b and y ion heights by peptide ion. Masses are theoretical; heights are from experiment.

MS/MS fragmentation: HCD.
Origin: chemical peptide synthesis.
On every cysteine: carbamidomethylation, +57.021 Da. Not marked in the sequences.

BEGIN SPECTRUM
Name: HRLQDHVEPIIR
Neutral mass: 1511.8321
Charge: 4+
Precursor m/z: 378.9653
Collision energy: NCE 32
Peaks
  147.587[1.1] (b(2) 2+)
  175.119[32.5] (y(1))
  201.147[0.4] (y(3) 2+)
  249.674[17.3] (y(4) 2+)
  263.137[7.6] (b(6) 3+)
  268.159[3.0] (b(4) 2+)
  288.203[34.0] (y(2))
  294.167[4.6] (b(2))
  296.160[0.9] (b(7) 3+)
  325.672[39.8] (b(5) 2+)
  339.174[3.4] (b(8) 3+)
  371.525[3.9] (b(9) 3+)
  394.202[100.0] (b(6) 2+)
  401.287[28.4] (y(3))
  443.736[8.0] (b(7) 2+)
  498.340[88.3] (y(4))
  508.257[3.9] (b(8) 2+)
  535.310[6.4] (b(4))
  556.783[1.4] (b(9) 2+)
  627.382[6.0] (y(5))
  650.337[72.2] (b(5))
  787.396[11.8] (b(6))
END SPECTRUM

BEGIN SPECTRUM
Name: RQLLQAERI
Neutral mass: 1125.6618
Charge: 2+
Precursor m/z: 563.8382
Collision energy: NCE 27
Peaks
  132.102[7.4] (y(1))
  285.167[10.3] (b(2))
  288.203[54.2] (y(2))
  320.200[5.4] (b(5) 2+)
  355.719[5.9] (b(6) 2+)
  398.251[10.8] (b(3))
  488.283[3.4] (y(4))
  498.291[100.0] (b(8) 2+)
  511.335[23.6] (b(4))
  616.341[9.0] (y(5))
  639.394[37.6] (b(5))
  710.431[23.3] (b(6))
  729.425[11.3] (y(6))
  839.473[62.8] (b(7))
  842.509[16.5] (y(7))
  970.568[41.5] (y(8))
END SPECTRUM

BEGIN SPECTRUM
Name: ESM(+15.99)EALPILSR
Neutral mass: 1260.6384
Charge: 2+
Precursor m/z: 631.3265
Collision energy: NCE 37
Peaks
  175.119[17.7] (y(1))
  217.082[1.3] (b(2))
  262.151[7.6] (y(2))
  293.190[3.2] (y(5) 2+)
  364.117[6.4] (b(3))
  375.235[8.7] (y(3))
  488.319[4.9] (y(4))
  585.372[100.0] (y(5))
  698.456[35.6] (y(6))
  769.493[31.4] (y(7))
  898.536[28.7] (y(8))
END SPECTRUM

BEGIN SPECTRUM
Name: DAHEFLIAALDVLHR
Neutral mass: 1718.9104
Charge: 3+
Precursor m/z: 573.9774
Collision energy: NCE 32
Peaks
  175.119[18.1] (y(1))
  262.669[7.4] (y(4) 2+)
  312.178[17.2] (y(2))
  320.182[6.1] (y(5) 2+)
  324.130[11.3] (b(3))
  376.724[16.3] (y(6) 2+)
  412.243[10.6] (y(7) 2+)
  413.708[3.7] (b(7) 2+)
  425.262[31.8] (y(3))
  447.761[10.2] (y(8) 2+)
  449.227[17.9] (b(8) 2+)
  453.173[12.9] (b(4))
  484.745[7.2] (b(9) 2+)
  504.303[4.5] (y(9) 2+)
  524.330[37.6] (y(4))
  600.241[31.2] (b(5))
  639.357[100.0] (y(5))
  713.325[79.8] (b(6))
  752.441[45.2] (y(6))
  767.430[4.8] (y(13) 2+)
  823.478[39.7] (y(7))
  826.409[35.4] (b(7))
  894.516[39.1] (y(8))
  897.446[36.1] (b(8))
  968.484[23.1] (b(9))
  1007.600[4.7] (y(9))
  1196.595[5.3] (b(11))
END SPECTRUM

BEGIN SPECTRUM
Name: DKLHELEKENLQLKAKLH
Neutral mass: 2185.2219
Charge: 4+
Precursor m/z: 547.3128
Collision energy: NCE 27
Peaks
  156.077[100.0] (y(1))
  244.129[12.1] (b(2))
  269.161[12.1] (y(2))
  355.240[5.0] (y(6) 2+)
  357.213[7.2] (b(3))
  433.224[4.0] (b(7) 2+)
  441.270[9.5] (y(11) 3+)
  468.293[14.1] (y(4))
  493.260[12.6] (b(12) 3+)
  494.272[8.4] (b(4))
  521.979[13.6] (y(13) 3+)
  564.993[9.5] (y(14) 3+)
  596.388[6.6] (y(5))
  597.354[15.9] (y(10) 2+)
  610.679[47.5] (y(15) 3+)
  623.315[10.5] (b(5))
  648.374[88.1] (y(16) 3+)
  661.401[8.8] (y(11) 2+)
  675.357[7.6] (b(11) 2+)
  677.725[17.5] (b(17) 3+)
  709.472[6.7] (y(6))
  725.922[6.9] (y(12) 2+)
  736.399[6.9] (b(6))
  739.386[13.4] (b(12) 2+)
  795.928[6.2] (b(13) 2+)
  846.986[6.4] (y(14) 2+)
  865.441[7.3] (b(7))
END SPECTRUM

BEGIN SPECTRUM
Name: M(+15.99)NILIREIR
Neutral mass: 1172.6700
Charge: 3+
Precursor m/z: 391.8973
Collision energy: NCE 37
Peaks
  175.119[58.9] (y(1))
  262.086[5.8] (b(2))
  287.177[15.7] (y(4) 2+)
  288.203[100.0] (y(2))
  343.719[75.2] (y(5) 2+)
  375.170[1.4] (b(3))
  400.261[95.4] (y(6) 2+)
  417.246[22.4] (y(3))
  456.803[26.9] (y(7) 2+)
  513.825[12.9] (y(8) 2+)
  573.347[10.7] (y(4))
  686.431[8.3] (y(5))
  799.515[1.2] (y(6))
END SPECTRUM

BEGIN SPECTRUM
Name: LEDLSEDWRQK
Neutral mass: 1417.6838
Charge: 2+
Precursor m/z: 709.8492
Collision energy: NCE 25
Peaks
  147.113[8.9] (y(1))
  243.134[42.6] (b(2))
  275.171[7.4] (y(2))
  358.161[91.7] (b(3))
  431.272[16.4] (y(3))
  471.245[18.8] (b(4))
  474.730[10.5] (y(7) 2+)
  531.272[53.1] (y(8) 2+)
  558.277[8.7] (b(5))
  588.786[100.0] (y(9) 2+)
  617.352[70.4] (y(4))
  636.796[3.5] (b(10) 2+)
  653.307[52.1] (y(10) 2+)
  687.320[3.3] (b(6))
  732.379[36.1] (y(5))
  802.346[27.3] (b(7))
  861.421[35.6] (y(6))
  948.453[92.7] (y(7))
  988.426[2.8] (b(8))
  1061.537[17.7] (y(8))
  1144.527[9.2] (b(9))
  1176.564[52.0] (y(9))
  1272.585[9.2] (b(10))
  1305.607[4.7] (y(10))
END SPECTRUM

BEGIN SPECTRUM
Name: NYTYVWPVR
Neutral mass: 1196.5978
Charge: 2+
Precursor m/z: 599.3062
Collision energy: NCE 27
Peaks
  175.119[4.2] (y(1))
  274.187[0.6] (y(2))
  278.114[38.8] (b(2))
  328.698[1.0] (y(5) 2+)
  371.240[23.7] (y(3))
  379.161[14.4] (b(3))
  410.229[1.2] (y(6) 2+)
  460.753[0.8] (y(7) 2+)
  557.319[49.8] (y(4))
  641.293[4.5] (b(5))
  656.388[40.3] (y(5))
  819.451[58.5] (y(6))
  827.372[1.7] (b(6))
  920.499[100.0] (y(7))
  1083.562[1.7] (y(8))
END SPECTRUM

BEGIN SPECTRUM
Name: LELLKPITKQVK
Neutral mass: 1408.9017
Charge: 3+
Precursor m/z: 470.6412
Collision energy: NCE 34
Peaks
  147.113[38.7] (y(1))
  243.134[83.1] (b(2))
  246.181[5.3] (y(2))
  356.218[14.5] (b(3))
  374.240[4.8] (y(3))
  407.263[28.1] (y(7) 2+)
  502.335[8.0] (y(4))
  527.853[6.8] (y(9) 2+)
  584.395[25.4] (y(10) 2+)
  603.382[16.6] (y(5))
  648.916[34.9] (y(11) 2+)
  716.466[5.0] (y(6))
  813.519[100.0] (y(7))
  941.614[10.2] (y(8))
END SPECTRUM

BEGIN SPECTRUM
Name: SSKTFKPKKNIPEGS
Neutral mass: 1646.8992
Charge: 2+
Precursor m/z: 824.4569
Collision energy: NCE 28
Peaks
  303.166[7.4] (b(3))
  389.167[100.0] (y(4))
  404.214[12.1] (b(4))
  502.251[5.1] (y(5))
  551.282[13.2] (b(5))
  630.377[15.2] (b(11) 2+)
  673.377[8.9] (y(12) 2+)
  678.904[8.6] (b(12) 2+)
  679.377[20.6] (b(6))
  737.425[9.7] (y(13) 2+)
  743.425[33.2] (b(13) 2+)
  771.936[22.5] (b(14) 2+)
  780.941[5.5] (y(14) 2+)
  969.536[41.8] (y(9))
  1032.620[7.1] (b(9))
  1097.631[8.4] (y(10))
  1146.663[5.8] (b(10))
  1244.700[6.8] (y(11))
  1259.747[64.6] (b(11))
  1345.747[6.7] (y(12))
END SPECTRUM

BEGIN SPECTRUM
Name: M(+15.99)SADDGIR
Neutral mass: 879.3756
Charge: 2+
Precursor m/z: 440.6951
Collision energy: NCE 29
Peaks
  175.119[37.3] (y(1))
  235.075[35.9] (b(2))
  288.143[1.6] (y(5) 2+)
  288.203[7.2] (y(2))
  306.112[8.2] (b(3))
  345.224[95.0] (y(3))
  421.139[1.7] (b(4))
  460.251[81.7] (y(4))
  575.278[100.0] (y(5))
  646.315[91.5] (y(6))
  733.348[66.5] (y(7))
END SPECTRUM